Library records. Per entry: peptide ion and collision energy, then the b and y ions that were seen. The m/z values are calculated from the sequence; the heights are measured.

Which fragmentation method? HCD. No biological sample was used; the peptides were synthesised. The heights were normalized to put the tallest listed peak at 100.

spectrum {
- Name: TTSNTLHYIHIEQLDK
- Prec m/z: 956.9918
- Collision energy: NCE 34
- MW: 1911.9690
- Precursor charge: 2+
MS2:
147.113|59.0 "y1"
203.103|22.7 "b2"
262.140|55.7 "y2"
375.224|34.9 "y3"
503.282|35.7 "y4"
584.791|77.1 "b10++"
632.325|68.1 "y5"
704.883|29.0 "y11++"
705.854|54.5 "b12++"
745.409|51.5 "y6"
755.368|45.1 "b7"
769.884|74.0 "b13++"
882.468|100.0 "y7"
883.939|26.8 "b15++"
918.432|79.8 "b8"
995.552|41.6 "y8"
1031.516|72.7 "b9"
1158.615|67.7 "y9"
1168.575|60.1 "b10"
1295.674|84.4 "y10"
1410.701|33.0 "b12"
1509.806|24.4 "y12"
}

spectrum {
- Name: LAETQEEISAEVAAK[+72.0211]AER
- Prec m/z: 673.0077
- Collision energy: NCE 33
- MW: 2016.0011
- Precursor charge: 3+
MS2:
175.119|17.2 "y1"
185.128|11.4 "b2"
288.161|3.8 "y4++"
304.162|10.7 "y2"
314.171|5.0 "b3"
323.680|7.0 "y5++"
359.198|5.6 "y6++"
375.199|23.5 "y3"
408.732|3.5 "y7++"
415.219|2.8 "b4"
543.277|7.6 "b5"
575.315|31.9 "y4"
646.352|57.9 "y5"
672.320|12.4 "b6"
717.389|100.0 "y6"
801.362|21.2 "b7"
816.457|38.4 "y7"
914.447|10.6 "b8"
945.500|22.7 "y8"
1001.479|4.6 "b9"
1016.537|11.2 "y9"
1072.516|3.2 "b10"
1103.569|18.6 "y10"
1201.558|11.0 "b11"
1216.653|2.7 "y11"
1300.627|1.5 "b12"
1345.696|1.7 "y12"
1371.664|1.0 "b13"
1474.738|1.2 "y13"
}

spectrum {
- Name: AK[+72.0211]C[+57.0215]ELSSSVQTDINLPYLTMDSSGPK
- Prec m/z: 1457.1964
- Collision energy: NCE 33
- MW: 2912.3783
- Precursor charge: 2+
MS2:
244.166|9.2 "y2"
272.160|18.7 "b2"
301.187|9.4 "y3"
388.219|9.5 "y4"
475.251|30.3 "y5"
590.278|19.1 "y6"
721.319|21.3 "y7"
822.366|32.2 "y8"
935.450|15.1 "y9"
1098.514|5.3 "y10"
1195.566|100.0 "y11"
1308.650|14.0 "y12"
1422.693|17.9 "y13"
1535.777|9.4 "y14"
1650.804|4.8 "y15"
1751.852|5.8 "y16"
1879.911|4.8 "y17"
1978.979|3.3 "y18"
}

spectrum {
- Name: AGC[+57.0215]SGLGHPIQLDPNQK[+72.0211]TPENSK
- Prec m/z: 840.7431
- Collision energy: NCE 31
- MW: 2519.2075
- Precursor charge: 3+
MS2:
129.066|8.1 "b2"
147.113|55.0 "y1"
234.145|7.6 "y2"
348.188|25.8 "y3"
376.129|3.0 "b4"
433.150|1.9 "b5"
475.729|6.6 "b10++"
477.230|7.3 "y4"
502.256|4.9 "y8++"
559.278|5.2 "y9++"
574.283|100.0 "y5"
603.255|7.2 "b7"
607.804|49.1 "y10++"
665.318|7.2 "y11++"
675.331|43.2 "y6"
702.340|5.0 "b14++"
785.889|5.4 "y13++"
875.447|21.5 "y7"
973.973|2.0 "b18++"
987.998|3.5 "y17++"
1003.505|11.8 "y8"
1116.566|1.5 "y20++"
1117.548|7.0 "y9"
1214.601|20.7 "y10"
1306.621|1.1 "b13"
1329.628|6.7 "y11"
1570.771|2.9 "y13"
}

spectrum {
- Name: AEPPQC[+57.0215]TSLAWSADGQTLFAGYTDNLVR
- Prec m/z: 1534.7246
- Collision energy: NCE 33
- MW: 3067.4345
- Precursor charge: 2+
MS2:
175.119|26.0 "y1"
274.187|5.4 "y2"
387.271|8.7 "y3"
501.314|73.2 "y4"
616.341|8.8 "y5"
717.389|14.5 "y6"
880.452|11.3 "y7"
937.474|47.6 "y8"
984.445|13.5 "b9"
1008.511|45.2 "y9"
1055.483|17.5 "b10"
1155.579|36.9 "y10"
1268.663|12.3 "y11"
1369.711|25.1 "y12"
1434.685|100.0 "y26++"
1554.791|66.0 "y14"
1669.818|23.5 "y15"
1740.855|10.6 "y16"
1827.887|36.2 "y17"
}

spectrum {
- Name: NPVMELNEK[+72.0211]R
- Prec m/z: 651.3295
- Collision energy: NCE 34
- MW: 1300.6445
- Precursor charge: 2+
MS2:
175.119|10.2 "y1"
212.103|16.7 "b2"
311.171|27.6 "b3"
366.206|0.8 "y5++"
375.235|13.5 "y2"
442.212|2.1 "b4"
496.247|0.9 "y7++"
504.278|5.0 "y3"
571.254|2.0 "b5"
594.308|5.0 "y9++"
618.321|21.1 "y4"
731.405|36.2 "y5"
860.447|45.0 "y6"
991.488|100.0 "y7"
1090.556|26.5 "y8"
1187.609|2.8 "y9"
}

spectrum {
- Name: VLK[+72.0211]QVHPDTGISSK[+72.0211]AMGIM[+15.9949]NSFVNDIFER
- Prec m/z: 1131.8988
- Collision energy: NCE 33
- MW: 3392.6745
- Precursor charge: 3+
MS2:
175.119|48.9 "y1"
213.160|9.3 "b2"
226.119|3.2 "y3++"
304.162|21.9 "y2"
413.276|19.3 "b3"
451.230|69.4 "y3"
541.334|11.6 "b4"
564.314|67.4 "y4"
574.309|8.3 "b10++"
640.403|9.8 "b5"
679.341|31.2 "y5"
777.462|47.2 "b6"
793.384|91.1 "y6"
817.941|4.0 "b14++"
853.460|15.3 "b15++"
892.452|70.5 "y7"
947.491|5.7 "b17++"
989.541|12.3 "b8"
1039.521|73.0 "y8"
1090.589|7.6 "b9"
1126.553|63.6 "y9"
1147.611|14.3 "b10"
1240.596|100.0 "y10"
1260.695|32.0 "b11"
1347.727|13.1 "b12"
1387.631|62.3 "y11"
1434.759|35.6 "b13"
1500.715|7.8 "y12"
1557.737|39.1 "y13"
1634.875|15.5 "b14"
1688.777|14.1 "y14"
1705.912|23.0 "b15"
1759.814|8.1 "y15"
1836.952|10.2 "b16"
1893.974|8.2 "b17"
}